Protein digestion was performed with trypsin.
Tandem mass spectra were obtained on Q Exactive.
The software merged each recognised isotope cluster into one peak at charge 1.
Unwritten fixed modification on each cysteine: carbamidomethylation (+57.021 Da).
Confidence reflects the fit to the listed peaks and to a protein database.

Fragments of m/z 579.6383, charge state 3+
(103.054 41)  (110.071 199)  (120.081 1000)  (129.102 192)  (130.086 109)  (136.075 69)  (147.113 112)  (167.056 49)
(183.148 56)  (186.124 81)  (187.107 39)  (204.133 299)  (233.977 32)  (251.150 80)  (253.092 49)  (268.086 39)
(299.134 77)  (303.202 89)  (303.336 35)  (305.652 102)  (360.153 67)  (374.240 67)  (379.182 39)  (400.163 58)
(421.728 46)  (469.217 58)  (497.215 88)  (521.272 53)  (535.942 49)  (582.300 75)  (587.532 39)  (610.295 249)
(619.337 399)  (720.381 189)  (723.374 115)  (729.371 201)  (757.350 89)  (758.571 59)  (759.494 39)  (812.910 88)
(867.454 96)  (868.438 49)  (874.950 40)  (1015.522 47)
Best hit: LPFDHLFFTGSTAVGK (0.99)
Modifications: none
Calculated mass: 1735.8934 Da
Mass error: -0.2 ppm
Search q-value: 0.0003
Measured neutral mass: 1735.893 Da
Order not shown by the fragments: L1-H5, G10-T12
Peak assignments:
(103.054 41)[n/a]  (110.071 199)[immonium H]  (120.081 1000)[immonium F]  (129.102 192)[y1-18]  (130.086 109)[y1-17]  (136.075 69)[n/a]  (147.113 112)[y1]  (167.056 49)[n/a]
(183.148 56)[a2]  (186.124 81)[y2-18]  (187.107 39)[y2-17]  (204.133 299)[y2]  (233.977 32)[n/a]  (251.150 80)[int HL]  (253.092 49)[int DH]  (268.086 39)[n/a]
(299.134 77)[n/a]  (303.202 89)[y3]  (303.336 35)[n/a]  (305.652 102)[b5^2+]  (360.153 67)[int PFD]  (374.240 67)[y4]  (379.182 39)[n/a]  (400.163 58)[int FDH]
(421.728 46)[n/a]  (469.217 58)[n/a]  (497.215 88)[int PFDH]  (521.272 53)[n/a]  (535.942 49)[n/a]  (582.300 75)[a5]  (587.532 39)[n/a]  (610.295 249)[b5]
(619.337 399)[y7]  (720.381 189)[y8]  (723.374 115)[b6]  (729.371 201)[n/a]  (757.350 89)[n/a]  (758.571 59)[n/a]  (759.494 39)[n/a]  (812.910 88)[n/a]
(867.454 96)[y9]  (868.438 49)[n/a]  (874.950 40)[n/a]  (1015.522 47)[n/a]